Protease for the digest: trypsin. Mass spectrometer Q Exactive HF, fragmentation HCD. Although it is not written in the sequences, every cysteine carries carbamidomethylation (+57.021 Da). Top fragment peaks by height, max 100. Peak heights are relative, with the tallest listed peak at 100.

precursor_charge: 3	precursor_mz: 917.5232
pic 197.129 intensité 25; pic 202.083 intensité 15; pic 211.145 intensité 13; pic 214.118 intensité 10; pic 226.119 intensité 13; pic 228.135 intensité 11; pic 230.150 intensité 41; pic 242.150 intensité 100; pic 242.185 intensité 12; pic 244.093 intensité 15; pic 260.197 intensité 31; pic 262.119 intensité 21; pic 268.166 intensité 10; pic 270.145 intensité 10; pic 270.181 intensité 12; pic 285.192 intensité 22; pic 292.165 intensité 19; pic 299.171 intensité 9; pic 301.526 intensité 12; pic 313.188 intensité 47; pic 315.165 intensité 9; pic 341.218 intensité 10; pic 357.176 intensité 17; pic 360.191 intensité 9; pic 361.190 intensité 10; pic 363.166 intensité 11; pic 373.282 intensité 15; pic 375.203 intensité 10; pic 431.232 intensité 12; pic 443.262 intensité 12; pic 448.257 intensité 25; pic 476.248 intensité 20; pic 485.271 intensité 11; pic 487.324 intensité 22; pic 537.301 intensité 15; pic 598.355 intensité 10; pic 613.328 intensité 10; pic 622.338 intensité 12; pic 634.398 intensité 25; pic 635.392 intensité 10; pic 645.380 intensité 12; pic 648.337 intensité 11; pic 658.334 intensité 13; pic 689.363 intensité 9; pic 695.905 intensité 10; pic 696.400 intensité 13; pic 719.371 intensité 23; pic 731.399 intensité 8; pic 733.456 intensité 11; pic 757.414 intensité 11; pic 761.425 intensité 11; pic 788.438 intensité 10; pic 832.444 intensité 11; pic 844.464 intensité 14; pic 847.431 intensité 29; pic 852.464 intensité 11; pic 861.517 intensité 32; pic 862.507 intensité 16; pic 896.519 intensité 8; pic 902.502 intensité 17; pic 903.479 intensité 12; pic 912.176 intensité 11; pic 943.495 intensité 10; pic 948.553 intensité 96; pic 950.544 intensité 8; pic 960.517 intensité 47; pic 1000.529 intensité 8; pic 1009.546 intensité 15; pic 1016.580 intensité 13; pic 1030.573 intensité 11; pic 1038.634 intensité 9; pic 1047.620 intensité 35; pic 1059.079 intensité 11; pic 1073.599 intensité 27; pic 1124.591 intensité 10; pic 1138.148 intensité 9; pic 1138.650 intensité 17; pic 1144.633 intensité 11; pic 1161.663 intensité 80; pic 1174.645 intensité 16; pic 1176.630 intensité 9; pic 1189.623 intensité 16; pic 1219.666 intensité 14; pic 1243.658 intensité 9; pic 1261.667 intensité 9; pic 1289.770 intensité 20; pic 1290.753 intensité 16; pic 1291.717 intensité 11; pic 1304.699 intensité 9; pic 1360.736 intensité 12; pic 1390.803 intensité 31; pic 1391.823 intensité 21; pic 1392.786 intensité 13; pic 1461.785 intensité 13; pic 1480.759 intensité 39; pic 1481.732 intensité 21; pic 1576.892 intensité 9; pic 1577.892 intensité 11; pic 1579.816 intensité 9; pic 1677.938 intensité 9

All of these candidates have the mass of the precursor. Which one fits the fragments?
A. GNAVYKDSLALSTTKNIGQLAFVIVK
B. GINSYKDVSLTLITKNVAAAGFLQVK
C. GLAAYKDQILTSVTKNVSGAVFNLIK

Candidate C.

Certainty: secure
What each peak is:
- 242.15: b3
- 948.55: y9
- 1161.66: y11
- 960.52: b9
- 313.19: b4
- 230.15: int(TK)
- 1047.62: y10
- 861.52: y8
- 260.20: y2
- 1390.80: y13
- 847.43: b8
- 1073.60: b10
- 448.26: a5
- 634.40: y5
- 719.37: b7
- 487.32: y4
- 285.19: a4
- 262.12: int(FN)
- 1289.77: y12
- 476.25: b5
- 292.17: int(YK)
- 357.18: int(DQI)
- 1138.65: y21++ M+1
- 1174.65: b11
- 1189.62: b23++
- 373.28: y3
- 1009.55: b20++
- 537.30: b10++
- 244.09: int(DQ)
- 1219.67: y22++
- 696.40: y13++ M+1
- 1461.79: b14
- 1016.58: y19++
- 1360.74: b13
- 645.38: y12++
- 622.34: b12-H2O++
- 242.19: y2-H2O
- 443.26: int(VTKN)
- 852.46: b16++
- 228.14: int(NL)
- 733.46: y6
- 1144.63: y11-NH3
- 1577.89: y15 M+1
- 485.27: int(KDQI)
- 1059.08: b21++
- 1030.57: y10-NH3
- 943.50: b9-NH3
- 375.20: int(FNL)
- 341.22: int(NLI)
- 695.91: y13++
- 214.12: int(NV)
- 1576.89: y15
- 1677.94: y16
- 1243.66: b12-H2O
- 315.17: int(VSGA)
- 360.19: b7++
- 1138.15: y21++
- 1261.67: b12
- 731.40: b14++
- 1000.53: b20-H2O++